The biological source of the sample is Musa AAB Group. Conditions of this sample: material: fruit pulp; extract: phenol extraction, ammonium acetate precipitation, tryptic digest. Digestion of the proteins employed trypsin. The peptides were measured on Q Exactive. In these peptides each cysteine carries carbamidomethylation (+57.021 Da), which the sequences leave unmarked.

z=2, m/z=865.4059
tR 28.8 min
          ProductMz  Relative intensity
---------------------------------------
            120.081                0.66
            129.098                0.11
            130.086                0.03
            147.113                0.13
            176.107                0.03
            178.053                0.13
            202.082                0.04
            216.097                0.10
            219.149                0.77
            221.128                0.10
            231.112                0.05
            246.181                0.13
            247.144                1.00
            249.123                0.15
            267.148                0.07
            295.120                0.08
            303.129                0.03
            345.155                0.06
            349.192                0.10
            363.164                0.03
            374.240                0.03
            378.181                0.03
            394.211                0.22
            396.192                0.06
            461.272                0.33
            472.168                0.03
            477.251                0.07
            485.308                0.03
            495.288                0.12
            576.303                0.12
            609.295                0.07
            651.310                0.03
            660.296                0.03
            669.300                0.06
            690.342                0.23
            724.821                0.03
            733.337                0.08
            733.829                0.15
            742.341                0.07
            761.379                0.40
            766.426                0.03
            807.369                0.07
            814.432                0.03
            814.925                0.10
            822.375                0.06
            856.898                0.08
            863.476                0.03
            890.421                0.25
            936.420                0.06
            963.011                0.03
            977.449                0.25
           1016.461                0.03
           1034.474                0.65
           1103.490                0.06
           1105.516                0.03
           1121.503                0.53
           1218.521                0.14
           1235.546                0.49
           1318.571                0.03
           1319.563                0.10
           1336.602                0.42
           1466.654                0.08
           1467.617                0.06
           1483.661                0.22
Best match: VFFTNSGSEANDSQVK [near certain, 99%]
PTMs: none; Error: +1.0 ppm; Explained intensity: 88%; Backbone bonds with an ion: 14 of 15; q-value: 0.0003; Precursor neutral mass: 1728.797 Da; Order not fixed by the main ion series: V1-F2
Labelled peaks: 147.113 y1, 246.181 y2, 374.240 y3, 461.272 y4, 576.303 y5, 690.342 y6, 761.379 y7, 890.421 y8, 977.449 y9, 1034.474 y10, 1121.503 y11, 1235.546 y12, 1336.602 y13, 1483.661 y14, 742.341 y14(2+), 247.144 b2, 394.211 b3, 609.295 b5, 130.086 y1-NH3, 1016.461 y10-H2O, 1103.490 y11-H2O, 1218.521 y12-NH3, 1318.571 y13-H2O, 1319.563 y13-NH3, 660.296 y13-NH3(2+), 1466.654 y14-NH3, 733.337 y14-H2O(2+), 733.829 y14-NH3(2+), 477.251 b4-H2O, 822.375 b8-H2O, 1467.617 b14-NH3, 219.149 a2, 856.898 prec-NH3(2+), 202.082 int(NS), 216.097 int(TN), 221.128 int(FT-CO), 231.112 int(FT-H2O), 249.123 int(FT), 303.129 int(TNS), 345.155 int(FTN-H2O), 363.164 int(FTN), 378.181 int(FFT-H2O), 396.192 int(FFT), 120.081 F immonium